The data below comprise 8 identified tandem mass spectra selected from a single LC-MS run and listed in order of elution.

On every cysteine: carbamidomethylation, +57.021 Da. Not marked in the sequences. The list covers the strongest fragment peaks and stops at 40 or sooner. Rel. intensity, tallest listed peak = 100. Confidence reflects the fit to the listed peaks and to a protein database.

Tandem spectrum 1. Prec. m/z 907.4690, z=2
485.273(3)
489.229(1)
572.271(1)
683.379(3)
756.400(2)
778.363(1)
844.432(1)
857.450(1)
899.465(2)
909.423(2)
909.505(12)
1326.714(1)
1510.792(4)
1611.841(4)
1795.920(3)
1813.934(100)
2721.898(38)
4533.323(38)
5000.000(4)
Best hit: TTTGGATSTQPKPTPPSGK 90%
Modified residues: none; Theoretical neutral mass: 1812.9218 Da; Mass error: +0.9 ppm; Share of listed intensity explained: 53%
Peak assignments:
485.27,y5
683.38,y7
1510.79,y16
1611.84,y17
489.23,b6
778.36,b9
572.27,b7-H2O
1813.93,precursor

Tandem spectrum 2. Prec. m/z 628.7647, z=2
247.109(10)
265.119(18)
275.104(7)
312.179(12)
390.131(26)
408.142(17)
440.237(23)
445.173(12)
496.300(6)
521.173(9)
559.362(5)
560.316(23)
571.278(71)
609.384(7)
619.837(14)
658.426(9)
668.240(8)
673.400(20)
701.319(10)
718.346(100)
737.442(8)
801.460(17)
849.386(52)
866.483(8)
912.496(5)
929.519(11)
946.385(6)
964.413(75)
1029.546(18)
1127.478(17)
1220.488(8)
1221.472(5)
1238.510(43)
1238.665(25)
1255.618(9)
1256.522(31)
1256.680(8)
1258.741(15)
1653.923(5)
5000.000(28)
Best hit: EYDMFMQHR 99%
Modified residues: none; Theoretical neutral mass: 1255.5114 Da; Mass error: +2.7 ppm; Share of listed intensity explained: 60%
Peak assignments:
312.18,y2
440.24,y3
571.28,y4
718.35,y5
849.39,y6
964.41,y7
1127.48,y8
408.14,b3
701.32,y5-NH3
275.10,b2-H2O
390.13,b3-H2O
521.17,b4-H2O
668.24,b5-H2O
265.12,a2
1256.52,precursor

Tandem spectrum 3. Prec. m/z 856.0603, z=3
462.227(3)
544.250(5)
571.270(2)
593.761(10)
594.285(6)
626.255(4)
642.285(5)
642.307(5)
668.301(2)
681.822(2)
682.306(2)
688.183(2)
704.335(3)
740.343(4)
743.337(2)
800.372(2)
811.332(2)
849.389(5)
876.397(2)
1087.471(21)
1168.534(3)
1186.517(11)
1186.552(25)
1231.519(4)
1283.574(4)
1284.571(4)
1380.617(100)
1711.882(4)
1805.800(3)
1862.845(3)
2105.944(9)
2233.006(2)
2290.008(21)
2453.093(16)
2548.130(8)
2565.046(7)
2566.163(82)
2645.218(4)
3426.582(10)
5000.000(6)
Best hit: LYGQGGGPGGAGDVPPPPPHGHDDDSL 90%
Modified residues: none; Theoretical neutral mass: 2565.1520 Da; Mass error: +2.7 ppm; Share of listed intensity explained: 74%
Peak assignments:
1186.52,y11
593.76,y11++
1283.57,y12
642.29,y12++
1380.62,y13
740.34,y14++
2290.01,y25
2453.09,y26
462.23,b4
1087.47,b13
1186.55,b14
2233.01,b24
1168.53,b14-H2O
2566.16,precursor
1284.57,y12 isotope

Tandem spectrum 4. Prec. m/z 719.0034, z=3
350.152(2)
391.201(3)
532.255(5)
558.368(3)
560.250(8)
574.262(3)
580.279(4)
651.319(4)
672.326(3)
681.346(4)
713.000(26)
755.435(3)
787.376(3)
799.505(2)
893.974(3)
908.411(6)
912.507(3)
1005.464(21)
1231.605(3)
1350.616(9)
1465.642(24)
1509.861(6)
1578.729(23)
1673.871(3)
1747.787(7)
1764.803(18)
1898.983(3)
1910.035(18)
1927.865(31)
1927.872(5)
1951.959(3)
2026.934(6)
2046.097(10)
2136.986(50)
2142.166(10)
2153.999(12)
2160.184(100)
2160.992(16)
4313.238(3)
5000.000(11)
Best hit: QVYWIDCGKPGGSLEACSK 90%
Modified residues: only the fixed ones; Theoretical neutral mass: 2153.9874 Da; Mass error: +0.4 ppm; Share of listed intensity explained: 38%
Peak assignments:
908.41,y9
1005.46,y10
1350.62,y13
1465.64,y14
1578.73,y15
1764.80,y16
1927.87,y17
2026.93,y18
391.20,b3
1747.79,y16-NH3
560.25,b4-NH3
787.38,b6-H2O
713.00,precursor-H2O+++

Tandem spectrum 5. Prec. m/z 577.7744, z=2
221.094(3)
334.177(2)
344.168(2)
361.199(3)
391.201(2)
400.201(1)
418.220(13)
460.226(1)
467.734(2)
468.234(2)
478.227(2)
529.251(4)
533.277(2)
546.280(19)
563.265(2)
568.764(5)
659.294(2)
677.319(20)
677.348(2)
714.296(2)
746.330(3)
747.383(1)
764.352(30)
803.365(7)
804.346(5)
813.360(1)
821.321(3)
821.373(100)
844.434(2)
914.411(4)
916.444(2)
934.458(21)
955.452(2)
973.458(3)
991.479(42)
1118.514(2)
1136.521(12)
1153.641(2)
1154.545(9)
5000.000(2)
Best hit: YGLGSMQGWR 99%
Modified residues: none; Theoretical neutral mass: 1153.5339 Da; Mass error: +0.3 ppm; Share of listed intensity explained: 85%
Peak assignments:
361.20,y2
418.22,y3
546.28,y4
677.32,y5
764.35,y6
821.37,y7
934.46,y8
467.73,y8++
991.48,y9
221.09,b2
334.18,b3
391.20,b4
478.23,b5
344.17,y2-NH3
529.25,y4-NH3
803.37,y7-H2O
804.35,y7-NH3
916.44,y8-H2O
568.76,precursor-H2O++
1154.55,precursor

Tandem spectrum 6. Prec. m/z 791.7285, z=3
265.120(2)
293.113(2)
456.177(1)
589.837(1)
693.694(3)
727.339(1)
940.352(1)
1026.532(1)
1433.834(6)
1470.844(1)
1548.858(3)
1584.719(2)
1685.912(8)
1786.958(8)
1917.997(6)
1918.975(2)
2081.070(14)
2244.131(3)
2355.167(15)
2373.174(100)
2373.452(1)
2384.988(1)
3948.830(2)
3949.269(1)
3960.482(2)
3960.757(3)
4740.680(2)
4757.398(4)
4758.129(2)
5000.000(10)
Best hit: EYYMTHDVRPPFTYATLIR 90%
Modified residues: none; Theoretical neutral mass: 2372.1623 Da; Mass error: +0.6 ppm; Share of listed intensity explained: 75%
Peak assignments:
589.84,y10++
1433.83,y12
1548.86,y13
1685.91,y14
1786.96,y15
1918.00,y16
2081.07,y17
2244.13,y18
293.11,b2
456.18,b3
940.35,b7
265.12,a2
2373.17,precursor

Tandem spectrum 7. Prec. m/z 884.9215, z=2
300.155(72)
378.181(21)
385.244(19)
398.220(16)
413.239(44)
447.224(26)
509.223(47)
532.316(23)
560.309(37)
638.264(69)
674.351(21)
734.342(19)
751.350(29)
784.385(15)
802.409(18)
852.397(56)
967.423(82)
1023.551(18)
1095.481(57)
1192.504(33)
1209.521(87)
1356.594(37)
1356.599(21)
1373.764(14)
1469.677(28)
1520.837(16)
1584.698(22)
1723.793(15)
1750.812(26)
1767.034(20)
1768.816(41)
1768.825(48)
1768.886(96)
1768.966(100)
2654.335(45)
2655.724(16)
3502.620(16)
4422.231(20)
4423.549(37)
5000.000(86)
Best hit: ALDLFNQDTLEMCAK 99%
Modified residues: only the fixed ones; Theoretical neutral mass: 1767.8172 Da; Mass error: +6.4 ppm; Share of listed intensity explained: 56%
Peak assignments:
378.18,y3
509.22,y4
638.26,y5
751.35,y6
852.40,y7
967.42,y8
1095.48,y9
1209.52,y10
1356.59,y11
1469.68,y12
1584.70,y13
300.16,b3
413.24,b4
560.31,b5
674.35,b6
802.41,b7
1192.50,y10-NH3
385.24,a4
532.32,a5
1768.83,precursor

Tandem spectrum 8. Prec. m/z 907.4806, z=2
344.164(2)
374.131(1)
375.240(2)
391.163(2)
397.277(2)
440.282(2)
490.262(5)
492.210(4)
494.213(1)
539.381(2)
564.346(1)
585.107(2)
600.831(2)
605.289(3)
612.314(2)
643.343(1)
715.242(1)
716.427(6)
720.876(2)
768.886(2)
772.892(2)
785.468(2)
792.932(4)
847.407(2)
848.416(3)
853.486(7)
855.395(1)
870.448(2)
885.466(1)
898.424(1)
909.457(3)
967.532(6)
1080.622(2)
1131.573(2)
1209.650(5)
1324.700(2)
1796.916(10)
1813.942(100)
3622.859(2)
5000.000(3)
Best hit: TQFDIELNHLLDLSR 99%
Modified residues: none; Theoretical neutral mass: 1812.9370 Da; Mass error: +5.3 ppm; Share of listed intensity explained: 72%
Peak assignments:
375.24,y3
490.26,y4
716.43,y6
853.49,y7
967.53,y8
1080.62,y9
1209.65,y10
792.93,y13++
492.21,b4
605.29,b5
847.41,b7
1324.70,b11
1813.94,precursor
391.16,internal-QFD

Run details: The material is from Adineta vaga. Recorded for this sample: material: whole animal soluble protein extract. Enzyme used for proteolysis: trypsin. The mass spectrometer was timsTOF Pro.